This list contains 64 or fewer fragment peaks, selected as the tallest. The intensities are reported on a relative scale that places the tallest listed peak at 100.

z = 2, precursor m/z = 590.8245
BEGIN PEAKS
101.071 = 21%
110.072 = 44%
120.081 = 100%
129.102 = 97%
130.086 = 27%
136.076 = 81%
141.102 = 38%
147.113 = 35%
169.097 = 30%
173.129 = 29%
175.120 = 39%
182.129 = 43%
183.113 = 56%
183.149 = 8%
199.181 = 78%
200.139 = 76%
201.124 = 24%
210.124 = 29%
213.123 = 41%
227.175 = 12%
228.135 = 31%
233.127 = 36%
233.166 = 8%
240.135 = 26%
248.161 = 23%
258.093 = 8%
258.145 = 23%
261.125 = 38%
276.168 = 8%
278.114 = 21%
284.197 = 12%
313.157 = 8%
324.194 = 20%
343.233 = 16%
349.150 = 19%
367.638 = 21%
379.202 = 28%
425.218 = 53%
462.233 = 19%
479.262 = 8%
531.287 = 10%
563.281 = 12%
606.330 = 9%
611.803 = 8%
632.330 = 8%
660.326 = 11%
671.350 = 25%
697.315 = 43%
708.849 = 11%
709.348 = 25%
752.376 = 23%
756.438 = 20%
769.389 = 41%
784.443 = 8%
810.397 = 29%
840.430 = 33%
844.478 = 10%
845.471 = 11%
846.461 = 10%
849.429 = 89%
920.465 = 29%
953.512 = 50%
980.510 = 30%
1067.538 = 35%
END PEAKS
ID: QVLAYNIMTK
Confidence: high, 99%
Alternative assignments: none
Modified residues: none
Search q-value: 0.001
Observed mass: 1179.634 Da
Stretches of unproven order: Q1-V2, N6-I7
Annotation: 147.11 [y1], 248.16 [y2], 379.20 [y3], 606.33 [y5], 769.39 [y6], 840.43 [y7], 953.51 [y8], 228.14 [b2], 129.10 [y1-H2O], 130.09 [y1-NH3], 210.12 [b2-H2O], 324.19 [b3-NH3], 671.35 [b6-H2O], 784.44 [b7-H2O], 101.07 [a1], 200.14 [a2], 284.20 [internal VLA], 349.15 [internal AYN], 462.23 [internal LAYN], 136.08 [imm Y]
Probable second peptide in the scan: ISGLIYEETR, charge 2, m/z 590.81; its peaks: 175.12 [y1], 201.12 [b2], 258.15 [b3], 276.17 [y2], 697.32 [y5], 810.40 [y6], 980.51 [y8], 1067.54 [y9]

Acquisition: Protein digestion was performed with trypsin. MS instrument: Q Exactive.